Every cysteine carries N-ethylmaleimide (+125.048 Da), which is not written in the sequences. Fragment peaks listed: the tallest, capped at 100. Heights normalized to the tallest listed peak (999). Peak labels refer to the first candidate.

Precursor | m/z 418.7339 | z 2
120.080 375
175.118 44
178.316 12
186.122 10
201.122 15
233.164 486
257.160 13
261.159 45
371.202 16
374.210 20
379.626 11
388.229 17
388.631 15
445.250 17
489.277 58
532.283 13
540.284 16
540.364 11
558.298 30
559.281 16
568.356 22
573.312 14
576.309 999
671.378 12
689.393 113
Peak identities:
- y1 +R, 175.118
- y3 +NV, 388.229
- y4 +T, 489.277
- y5 +S, 576.309
- y6 +I, 689.393
- b2 +FI, 261.159
- y2-NH3, 257.160
- y3-NH3, 371.202
- y5-H2O, 558.298
- y5-NH3, 559.281
- y6-H2O, 671.378
- a2, 233.164
- int IS, 201.122
- immonium F, 120.080
Match: FISTNVR
Est. probability: 99%
Modified residues: none
Elemental formula: C37H61N11O11
Mass error: -2.3 ppm
Precursor neutral mass: 835.453 Da
Order not shown by the fragments: N5-V6

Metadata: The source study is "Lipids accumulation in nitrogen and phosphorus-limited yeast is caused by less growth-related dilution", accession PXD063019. Organisms in this study: Yarrowia lipolytica and Rhodotorula toruloides. Sample details: strain: IFO0880; material: cells; method: label-free data-dependent acquisition, Orbitrap Fusion Lumos. The digesting enzyme was trypsin. The spectra were recorded with HCD fragmentation.